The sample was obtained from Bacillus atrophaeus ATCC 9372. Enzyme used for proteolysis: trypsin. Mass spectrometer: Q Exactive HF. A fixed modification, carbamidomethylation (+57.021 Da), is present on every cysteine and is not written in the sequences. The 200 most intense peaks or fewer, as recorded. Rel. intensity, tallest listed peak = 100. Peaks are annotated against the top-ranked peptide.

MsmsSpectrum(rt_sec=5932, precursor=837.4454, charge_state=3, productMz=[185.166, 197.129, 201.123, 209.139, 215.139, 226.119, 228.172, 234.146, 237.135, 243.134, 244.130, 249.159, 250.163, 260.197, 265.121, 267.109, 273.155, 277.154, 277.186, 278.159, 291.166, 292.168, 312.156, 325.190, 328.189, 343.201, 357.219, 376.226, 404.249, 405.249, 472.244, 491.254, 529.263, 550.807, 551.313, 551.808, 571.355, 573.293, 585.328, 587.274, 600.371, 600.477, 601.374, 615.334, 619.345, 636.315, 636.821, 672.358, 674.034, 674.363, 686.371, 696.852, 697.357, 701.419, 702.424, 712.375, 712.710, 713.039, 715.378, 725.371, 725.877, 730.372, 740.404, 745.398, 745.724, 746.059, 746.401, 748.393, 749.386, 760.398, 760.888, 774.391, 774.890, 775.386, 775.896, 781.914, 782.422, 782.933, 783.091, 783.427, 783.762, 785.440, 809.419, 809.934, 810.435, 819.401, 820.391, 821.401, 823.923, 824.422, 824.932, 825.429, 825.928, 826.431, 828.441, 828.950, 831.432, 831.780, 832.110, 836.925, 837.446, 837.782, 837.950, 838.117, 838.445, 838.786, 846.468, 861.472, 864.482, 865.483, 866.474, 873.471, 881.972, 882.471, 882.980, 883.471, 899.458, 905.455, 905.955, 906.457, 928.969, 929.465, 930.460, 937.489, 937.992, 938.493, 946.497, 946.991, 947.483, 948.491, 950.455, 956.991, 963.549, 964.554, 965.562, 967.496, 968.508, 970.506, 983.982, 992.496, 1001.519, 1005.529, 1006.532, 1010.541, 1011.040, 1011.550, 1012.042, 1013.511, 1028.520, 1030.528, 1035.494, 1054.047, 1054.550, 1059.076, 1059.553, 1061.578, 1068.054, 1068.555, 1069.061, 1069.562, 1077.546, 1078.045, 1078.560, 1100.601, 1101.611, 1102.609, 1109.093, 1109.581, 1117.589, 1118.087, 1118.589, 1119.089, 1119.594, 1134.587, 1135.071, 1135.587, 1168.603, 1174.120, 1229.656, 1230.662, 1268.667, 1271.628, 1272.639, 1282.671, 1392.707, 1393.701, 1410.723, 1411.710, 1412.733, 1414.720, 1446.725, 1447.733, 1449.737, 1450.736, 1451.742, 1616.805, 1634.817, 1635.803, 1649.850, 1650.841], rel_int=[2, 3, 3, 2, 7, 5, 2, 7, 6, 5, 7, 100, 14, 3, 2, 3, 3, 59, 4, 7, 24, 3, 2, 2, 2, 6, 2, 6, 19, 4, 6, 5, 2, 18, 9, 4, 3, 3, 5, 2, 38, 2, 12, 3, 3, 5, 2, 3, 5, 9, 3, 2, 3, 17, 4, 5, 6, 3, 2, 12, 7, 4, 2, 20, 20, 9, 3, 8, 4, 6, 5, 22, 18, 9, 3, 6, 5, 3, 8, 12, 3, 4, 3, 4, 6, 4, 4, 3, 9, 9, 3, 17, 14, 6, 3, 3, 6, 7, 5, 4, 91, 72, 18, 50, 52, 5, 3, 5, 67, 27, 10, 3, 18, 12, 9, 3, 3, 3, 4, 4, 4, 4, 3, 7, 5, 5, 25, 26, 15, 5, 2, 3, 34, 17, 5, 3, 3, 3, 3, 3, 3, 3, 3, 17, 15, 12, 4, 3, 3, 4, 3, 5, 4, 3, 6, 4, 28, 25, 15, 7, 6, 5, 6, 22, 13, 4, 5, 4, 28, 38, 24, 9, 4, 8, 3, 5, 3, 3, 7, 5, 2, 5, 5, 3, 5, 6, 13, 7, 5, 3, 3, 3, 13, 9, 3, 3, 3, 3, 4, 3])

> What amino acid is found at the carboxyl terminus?
K (lysine).

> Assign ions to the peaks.
197.129 int(PV); 201.123 int(LS); 209.139 int(HV-CO); 215.139 int(EL-CO); 234.146 y2; 237.135 int(HV); 243.134 int(EL); 244.130 int(DK); 249.159 a2; 250.163 a2 iso1; 265.121 int(YT); 267.109 int(EH); 273.155 y3-H2O; 277.154 b2; 278.159 b2 iso1; 291.166 y3; 292.168 y3 iso1; 328.189 int(IVD); 376.226 b3; 404.249 y4; 405.249 y4 iso1; 491.254 b4; 550.807 y10²⁺; 551.313 y10²⁺ iso1; 600.371 y6; 601.374 y6 iso1; 615.334 y11²⁺; 619.345 b5; 701.419 y7; 702.424 y7 iso1; 712.375 y19³⁺; 712.710 y19³⁺ iso1; 713.039 y19³⁺ iso2; 725.371 y13²⁺; 725.877 y13²⁺ iso1; 730.372 b6-H2O; 745.398 y20³⁺; 748.393 b6; 774.391 b13²⁺; 774.890 b13²⁺ iso1; 775.386 b13²⁺ iso2; 781.914 y14²⁺; 782.422 y14²⁺ iso1; 783.091 y21³⁺; 783.427 y21³⁺ iso1; 783.762 y21³⁺ iso2; 823.923 b14²⁺; 824.422 b14²⁺ iso1; 825.429 y15²⁺; 825.928 y15²⁺ iso1; 826.431 y15²⁺ iso2; 831.432 prec-H2O³⁺; 837.446 prec³⁺; 837.782 prec³⁺ iso1; 838.117 prec³⁺ iso2; 838.445 prec³⁺ iso3; 846.468 y8-H2O; 861.472 b7; 864.482 y8; 865.483 y8 iso1; 881.972 y16²⁺; 882.471 y16²⁺ iso1; 882.980 y16²⁺ iso2; 905.455 b15²⁺; 905.955 b15²⁺ iso1; 906.457 b15²⁺ iso2; 937.489 y17-H2O²⁺; 937.992 y17-H2O²⁺ iso1; 938.493 y17-H2O²⁺ iso2; 946.497 y17²⁺; 946.991 y17²⁺ iso1; 963.549 y9; 964.554 y9 iso1; 965.562 y9 iso2; 1010.541 y18²⁺; 1011.040 y18²⁺ iso1; 1011.550 y18²⁺ iso2; 1054.047 b18²⁺; 1054.550 b18²⁺ iso1; 1061.578 b9; 1068.054 y19²⁺; 1068.555 y19²⁺ iso1; 1069.061 y19²⁺ iso2; 1069.562 y19²⁺ iso3; 1100.601 y10; 1101.611 y10 iso1; 1102.609 y10 iso2; 1117.589 y20²⁺; 1118.087 y20²⁺ iso1; 1118.589 y20²⁺ iso2; 1119.089 y20²⁺ iso3; 1174.120 y21²⁺; 1229.656 y11; 1230.662 y11 iso1; 1392.707 y12; 1393.701 b12-NH3; 1410.723 b12; 1449.737 y13; 1450.736 y13 iso1; 1451.742 y13 iso2; 1649.850 y15; 1650.841 y15 iso1

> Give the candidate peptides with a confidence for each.
YIVDKELSLGYEHVYTPVLGSK
Estimated probability: 0.99
Lower-ranked matches: none found